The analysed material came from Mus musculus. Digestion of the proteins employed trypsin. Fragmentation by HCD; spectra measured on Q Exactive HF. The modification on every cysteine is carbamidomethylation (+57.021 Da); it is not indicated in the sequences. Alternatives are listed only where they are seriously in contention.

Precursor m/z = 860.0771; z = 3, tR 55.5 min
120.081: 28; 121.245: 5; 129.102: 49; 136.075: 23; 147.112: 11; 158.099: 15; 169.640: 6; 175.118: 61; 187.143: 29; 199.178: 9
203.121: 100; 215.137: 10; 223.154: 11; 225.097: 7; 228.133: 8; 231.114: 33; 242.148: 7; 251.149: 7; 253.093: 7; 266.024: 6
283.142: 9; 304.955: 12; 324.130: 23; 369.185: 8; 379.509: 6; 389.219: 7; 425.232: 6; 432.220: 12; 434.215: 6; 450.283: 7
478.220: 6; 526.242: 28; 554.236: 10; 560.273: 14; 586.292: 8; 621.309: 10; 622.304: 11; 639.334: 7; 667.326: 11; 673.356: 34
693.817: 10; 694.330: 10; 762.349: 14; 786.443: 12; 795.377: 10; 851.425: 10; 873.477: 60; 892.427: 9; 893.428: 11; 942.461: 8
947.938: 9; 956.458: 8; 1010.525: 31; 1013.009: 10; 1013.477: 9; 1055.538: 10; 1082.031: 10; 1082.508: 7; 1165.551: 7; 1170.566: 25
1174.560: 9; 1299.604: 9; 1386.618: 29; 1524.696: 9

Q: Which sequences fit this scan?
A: MVADHLQFLHSECHSIIQQER [99%]

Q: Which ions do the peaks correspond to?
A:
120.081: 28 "imm F"; 121.245: 5 "unassigned"; 129.102: 49 "unassigned"; 136.075: 23 "unassigned"; 147.112: 11 "unassigned"; 158.099: 15 "unassigned"; 169.640: 6 "unassigned"; 175.118: 61 "y1"; 187.143: 29 "unassigned"; 199.178: 9 "unassigned"
203.121: 100 "a2"; 215.137: 10 "unassigned"; 223.154: 11 "internal HL-CO"; 225.097: 7 "internal HS"; 228.133: 8 "unassigned"; 231.114: 33 "b2"; 242.148: 7 "internal LQ"; 251.149: 7 "internal HL"; 253.093: 7 "internal DH"; 266.024: 6 "unassigned"
283.142: 9 "unassigned"; 304.955: 12 "unassigned"; 324.130: 23 "internal ADH"; 369.185: 8 "unassigned"; 379.509: 6 "unassigned"; 389.219: 7 "internal LQF"; 425.232: 6 "unassigned"; 432.220: 12 "y3"; 434.215: 6 "unassigned"; 450.283: 7 "unassigned"
478.220: 6 "unassigned"; 526.242: 28 "a5"; 554.236: 10 "b5"; 560.273: 14 "y4"; 586.292: 8 "unassigned"; 621.309: 10 "unassigned"; 622.304: 11 "unassigned"; 639.334: 7 "unassigned"; 667.326: 11 "b6"; 673.356: 34 "y5"
693.817: 10 "y11^2+"; 694.330: 10 "unassigned"; 762.349: 14 "y12^2+"; 786.443: 12 "y6"; 795.377: 10 "b7"; 851.425: 10 "unassigned"; 873.477: 60 "y7"; 892.427: 9 "y14^2+"; 893.428: 11 "unassigned"; 942.461: 8 "b8"
947.938: 9 "y15-NH3^2+"; 956.458: 8 "y15^2+"; 1010.525: 31 "y8"; 1013.009: 10 "y16^2+"; 1013.477: 9 "unassigned"; 1055.538: 10 "b9"; 1082.031: 10 "unassigned"; 1082.508: 7 "unassigned"; 1165.551: 7 "y19-H2O^2+"; 1170.566: 25 "y9"
1174.560: 9 "y19^2+"; 1299.604: 9 "y10"; 1386.618: 29 "y11"; 1524.696: 9 "unassigned"

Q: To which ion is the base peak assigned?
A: The signal at m/z 203.121 is annotated a2: the first 2 residues (MV), charge 1+, minus CO.

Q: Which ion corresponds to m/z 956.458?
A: For m/z 956.458, the assignment is y15^2+: the last 15 residues (QFLHSECHSIIQQER), charge 2+.

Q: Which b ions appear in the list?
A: b2, b5, b6, b7, b8 and b9.